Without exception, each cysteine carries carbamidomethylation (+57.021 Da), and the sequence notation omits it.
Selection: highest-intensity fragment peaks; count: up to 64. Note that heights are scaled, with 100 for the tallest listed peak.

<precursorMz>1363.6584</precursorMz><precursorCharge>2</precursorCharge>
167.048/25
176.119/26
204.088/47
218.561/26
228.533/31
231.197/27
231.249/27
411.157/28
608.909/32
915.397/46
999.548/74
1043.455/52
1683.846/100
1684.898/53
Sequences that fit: {"VWAHYEEQPVEEVMPVLEEKER": "60%"}
Precursor neutral mass: 2725.302 Da
Fragment annotation:
m/z 915.397: b7
m/z 999.548: y8
m/z 1043.455: b8
m/z 1683.846: y14

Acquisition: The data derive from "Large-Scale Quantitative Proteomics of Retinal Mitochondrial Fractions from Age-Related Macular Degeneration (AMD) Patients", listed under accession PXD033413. The sample was obtained from Homo sapiens. Recorded for this sample: material: retinal pigment epithelium, organelle-enriched fraction; clinical group: early AMD (Minnesota Grading System stage 2). The digesting enzyme was trypsin. Note that the instrument was Orbitrap Fusion Lumos.